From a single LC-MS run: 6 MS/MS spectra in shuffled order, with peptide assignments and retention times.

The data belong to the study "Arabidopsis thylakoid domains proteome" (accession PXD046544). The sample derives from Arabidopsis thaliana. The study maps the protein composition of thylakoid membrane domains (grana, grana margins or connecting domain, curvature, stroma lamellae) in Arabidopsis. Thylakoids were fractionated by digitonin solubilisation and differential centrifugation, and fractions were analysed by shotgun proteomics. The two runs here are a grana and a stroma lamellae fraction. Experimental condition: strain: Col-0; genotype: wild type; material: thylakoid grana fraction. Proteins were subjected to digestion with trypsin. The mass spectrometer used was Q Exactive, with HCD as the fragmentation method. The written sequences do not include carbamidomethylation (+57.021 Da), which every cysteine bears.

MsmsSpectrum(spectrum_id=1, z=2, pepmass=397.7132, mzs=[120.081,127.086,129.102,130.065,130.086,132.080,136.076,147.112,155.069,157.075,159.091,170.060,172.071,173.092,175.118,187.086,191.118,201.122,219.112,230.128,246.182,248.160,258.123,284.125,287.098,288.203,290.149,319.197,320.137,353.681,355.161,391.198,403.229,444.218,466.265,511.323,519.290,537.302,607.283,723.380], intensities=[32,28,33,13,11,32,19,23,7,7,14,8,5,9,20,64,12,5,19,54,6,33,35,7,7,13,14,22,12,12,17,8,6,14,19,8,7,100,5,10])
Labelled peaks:
147.11 → y1
248.16 → y2
319.20 → y3
466.27 → y4
537.30 → y5
723.38 → y6
258.12 → b2
129.10 → y1-H2O
130.09 → y1-NH3
519.29 → y5-H2O
353.68 → y6-NH3^2
230.13 → a2
173.09 → internal AT
191.12 → internal AF-CO
219.11 → internal AF
290.15 → internal AFA
391.20 → internal AFAT
120.08 → immonium F
159.09 → immonium W
Top candidate: AWAFATK (prob. 99%)
Recorded at 26.8 min

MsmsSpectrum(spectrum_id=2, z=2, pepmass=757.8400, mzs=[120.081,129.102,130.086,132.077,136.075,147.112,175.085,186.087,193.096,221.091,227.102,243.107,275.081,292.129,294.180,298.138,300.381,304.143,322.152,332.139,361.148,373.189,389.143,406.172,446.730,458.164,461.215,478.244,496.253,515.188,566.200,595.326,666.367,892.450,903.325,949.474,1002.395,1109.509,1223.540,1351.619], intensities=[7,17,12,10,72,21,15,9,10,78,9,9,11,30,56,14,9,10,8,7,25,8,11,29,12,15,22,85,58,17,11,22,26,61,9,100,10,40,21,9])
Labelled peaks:
147.11 → y1
294.18 → y2
496.25 → y3
595.33 → y4
666.37 → y5
892.45 → y7
446.73 → y7^2
949.47 → y8
1109.51 → y9
1223.54 → y10
1351.62 → y12
221.09 → b2
292.13 → b3
406.17 → b4
566.20 → b5
129.10 → y1-H2O
130.09 → y1-NH3
478.24 → y3-H2O
389.14 → b4-NH3
903.33 → b9-NH3
1002.40 → b10-NH3
193.10 → a2
186.09 → internal AN
227.10 → internal PE
243.11 → internal GAN
275.08 → internal NC
298.14 → internal PEA
373.19 → internal AVW(ox)
120.08 → immonium F
136.08 → immonium Y
Top candidate: YGANCGPEAVW(ox)FK (prob. 90%)
Recorded at 32.7 min

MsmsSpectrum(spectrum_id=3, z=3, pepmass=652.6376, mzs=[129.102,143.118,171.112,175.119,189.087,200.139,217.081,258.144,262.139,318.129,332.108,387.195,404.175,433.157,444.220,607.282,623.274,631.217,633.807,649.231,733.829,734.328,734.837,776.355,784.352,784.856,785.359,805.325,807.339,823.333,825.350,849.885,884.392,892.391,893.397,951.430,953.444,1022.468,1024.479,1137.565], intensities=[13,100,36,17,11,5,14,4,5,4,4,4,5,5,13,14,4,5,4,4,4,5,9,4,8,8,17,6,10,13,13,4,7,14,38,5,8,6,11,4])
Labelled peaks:
175.12 → y1
387.20 → y3
444.22 → y4
607.28 → y5
825.35 → y6
953.44 → y7
1024.48 → y8
1137.57 → y9
633.81 → y10^2
734.84 → y12^2
849.89 → y14^2
893.40 → y15^2
171.11 → b2
258.14 → b3
785.36 → b14^2
807.34 → y6-H2O
404.18 → y6-H2O^2
884.39 → y15-H2O^2
776.36 → b14-H2O^2
143.12 → a2
189.09 → internal TS
200.14 → internal AK
217.08 → internal SE
318.13 → internal SET
332.11 → internal SDE
433.16 → internal ETSD
Top candidate: AVSETSDELAKW(diox)YGPDR (prob. 90%)
Recorded at 25.7 min

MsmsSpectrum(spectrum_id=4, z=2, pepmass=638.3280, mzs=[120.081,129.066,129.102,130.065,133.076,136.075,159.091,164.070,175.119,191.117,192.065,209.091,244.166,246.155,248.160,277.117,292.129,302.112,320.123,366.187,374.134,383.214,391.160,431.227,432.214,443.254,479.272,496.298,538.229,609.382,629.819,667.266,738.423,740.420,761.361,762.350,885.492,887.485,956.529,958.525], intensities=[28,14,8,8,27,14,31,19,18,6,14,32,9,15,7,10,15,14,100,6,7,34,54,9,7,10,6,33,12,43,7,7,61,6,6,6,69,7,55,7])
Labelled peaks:
175.12 → y1
246.16 → y2
383.21 → y3
496.30 → y4
609.38 → y5
738.42 → y6
885.49 → y7
443.25 → y7^2
956.53 → y8
192.07 → b1
320.12 → b2
391.16 → b3
538.23 → b4
667.27 → b5
366.19 → y3-NH3
479.27 → y4-NH3
302.11 → b2-H2O
374.13 → b3-NH3
762.35 → b6-H2O
164.07 → a1
292.13 → a2
277.12 → internal FE
120.08 → immonium F
136.08 → immonium Y
Top candidate: (fo)-YQAFELIHAR (prob. 90%)
Recorded at 42.4 min

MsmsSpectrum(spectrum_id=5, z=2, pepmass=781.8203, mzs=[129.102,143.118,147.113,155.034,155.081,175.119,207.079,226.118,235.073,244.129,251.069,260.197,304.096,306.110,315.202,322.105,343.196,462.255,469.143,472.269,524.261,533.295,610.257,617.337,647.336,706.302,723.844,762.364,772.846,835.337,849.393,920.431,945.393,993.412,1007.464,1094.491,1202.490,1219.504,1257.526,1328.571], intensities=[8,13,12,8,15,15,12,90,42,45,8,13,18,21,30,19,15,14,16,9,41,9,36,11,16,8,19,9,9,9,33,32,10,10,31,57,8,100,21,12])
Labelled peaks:
147.11 → y1
260.20 → y2
462.26 → y4
533.30 → y5
647.34 → y6
762.36 → y7
849.39 → y8
920.43 → y9
1007.46 → y10
1094.49 → y11
1257.53 → y12
1328.57 → y13
235.07 → b2
306.11 → b3
469.14 → b4
129.10 → y1-H2O
207.08 → a2
304.10 → internal SAM(diox)-H2O
322.11 → internal SAM(diox)
Top candidate: M(ox)SAM(diox)SSASDNASDLK (prob. 90%)
Recorded at 12.0 min

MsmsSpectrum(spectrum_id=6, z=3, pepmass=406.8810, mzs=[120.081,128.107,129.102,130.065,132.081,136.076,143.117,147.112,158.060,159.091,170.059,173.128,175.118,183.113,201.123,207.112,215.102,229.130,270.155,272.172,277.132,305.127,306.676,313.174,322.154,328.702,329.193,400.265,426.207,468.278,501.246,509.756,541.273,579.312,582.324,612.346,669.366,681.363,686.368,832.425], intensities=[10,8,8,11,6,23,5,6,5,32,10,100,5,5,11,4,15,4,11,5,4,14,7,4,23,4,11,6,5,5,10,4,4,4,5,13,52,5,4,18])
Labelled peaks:
147.11 → y1
400.27 → y3
612.35 → y5
306.68 → y5^2
669.37 → y6
832.43 → y7
509.76 → y8^2
201.12 → b2
129.10 → y1-H2O
501.25 → y8-NH3^2
183.11 → b2-H2O
173.13 → a2
426.21 → internal GPDR
136.08 → immonium Y
159.09 → immonium W
Top candidate: SIWYGPDRPK (prob. 99%)
Recorded at 23.0 min